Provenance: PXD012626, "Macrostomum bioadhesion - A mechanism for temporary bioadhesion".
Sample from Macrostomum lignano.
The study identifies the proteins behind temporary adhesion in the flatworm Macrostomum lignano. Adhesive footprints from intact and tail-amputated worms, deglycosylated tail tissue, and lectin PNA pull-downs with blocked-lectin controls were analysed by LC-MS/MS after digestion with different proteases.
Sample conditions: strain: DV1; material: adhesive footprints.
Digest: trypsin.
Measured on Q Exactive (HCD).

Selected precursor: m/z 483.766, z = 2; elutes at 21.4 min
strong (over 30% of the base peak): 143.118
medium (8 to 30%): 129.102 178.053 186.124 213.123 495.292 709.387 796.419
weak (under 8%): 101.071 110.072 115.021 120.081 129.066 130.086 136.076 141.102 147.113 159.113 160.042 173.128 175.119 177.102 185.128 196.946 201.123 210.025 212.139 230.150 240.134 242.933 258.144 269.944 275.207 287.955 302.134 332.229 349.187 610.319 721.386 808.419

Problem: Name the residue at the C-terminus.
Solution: It is lysine (K).

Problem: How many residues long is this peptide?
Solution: Residue count: 8.

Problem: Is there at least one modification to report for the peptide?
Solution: Yes, the following: carbamidomethylation on the N-terminus.

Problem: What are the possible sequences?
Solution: (+57.02)-LSVDYGKK (confidence 85%)

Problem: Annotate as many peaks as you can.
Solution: 147.11 = y(1), 275.21 = y(2), 332.23 = y(3), 495.29 = y(4), 610.32 = y(5), 709.39 = y(6), 796.42 = y(7), 258.14 = b(2), 129.10 = y(1)-18, 130.09 = y(1)-17, 240.13 = b(2)-18, 143.12 = a(1), 230.15 = a(2), 186.12 = int(GK), 302.13 = int(SVD), 349.19 = int(YGK), 136.08 = immonium Y